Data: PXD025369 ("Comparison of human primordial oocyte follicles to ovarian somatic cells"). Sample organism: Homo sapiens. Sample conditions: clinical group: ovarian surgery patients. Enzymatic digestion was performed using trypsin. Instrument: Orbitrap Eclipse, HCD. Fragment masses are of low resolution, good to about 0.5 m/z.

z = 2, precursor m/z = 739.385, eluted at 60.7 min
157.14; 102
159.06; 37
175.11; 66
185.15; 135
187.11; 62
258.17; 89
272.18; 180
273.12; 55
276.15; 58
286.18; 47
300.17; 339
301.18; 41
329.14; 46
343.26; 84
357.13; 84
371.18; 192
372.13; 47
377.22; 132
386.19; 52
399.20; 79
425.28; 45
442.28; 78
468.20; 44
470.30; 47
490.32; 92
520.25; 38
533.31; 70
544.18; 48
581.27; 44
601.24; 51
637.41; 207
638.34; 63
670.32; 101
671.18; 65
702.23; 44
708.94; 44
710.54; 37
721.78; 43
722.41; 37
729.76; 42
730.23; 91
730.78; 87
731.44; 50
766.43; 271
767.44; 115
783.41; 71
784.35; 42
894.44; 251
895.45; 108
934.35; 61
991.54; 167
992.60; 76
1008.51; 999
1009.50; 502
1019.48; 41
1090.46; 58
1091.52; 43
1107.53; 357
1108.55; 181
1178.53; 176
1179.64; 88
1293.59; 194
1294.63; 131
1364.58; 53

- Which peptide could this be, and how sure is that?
  LADAVNQEFLTTR
Posterior probability: 0.99

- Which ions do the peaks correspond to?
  [(157.14, "a(2) or y(1)-H2O"), (175.11, "y(1)"), (185.15, "b(2)"), (258.17, "y(2)-H2O"), (272.18, "a(3)"), (276.15, "y(2)"), (300.17, "b(3)"), (343.26, "a(4)"), (371.18, "b(4)"), (372.13, "b(4) iso1"), (377.22, "y(3)"), (442.28, "a(5)"), (470.30, "b(5)"), (490.32, "y(4)"), (637.41, "y(5)"), (638.34, "y(5) iso1"), (730.23, "parent-H2O++"), (766.43, "y(6)"), (767.44, "y(6) iso1"), (894.44, "y(7)"), (895.45, "y(7) iso1"), (991.54, "y(8)-NH3"), (992.60, "y(8)-NH3 iso1"), (1008.51, "y(8)"), (1009.50, "y(8) iso1"), (1090.46, "y(9)-NH3"), (1091.52, "y(9)-NH3 iso1"), (1107.53, "y(9)"), (1108.55, "y(9) iso1"), (1178.53, "y(10)"), (1179.64, "y(10) iso1"), (1293.59, "y(11)"), (1294.63, "y(11) iso1"), (1364.58, "y(12)")]

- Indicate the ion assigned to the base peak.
  m/z 1008.51 corresponds to y(8), i.e. the last 8 residues (NQEFLTTR), charge 1+.

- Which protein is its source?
  Desmin (DES, P17661), residues 93 to 105.

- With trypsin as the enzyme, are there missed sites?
  It has none.

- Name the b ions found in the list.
  b2, b3, b4 and b5.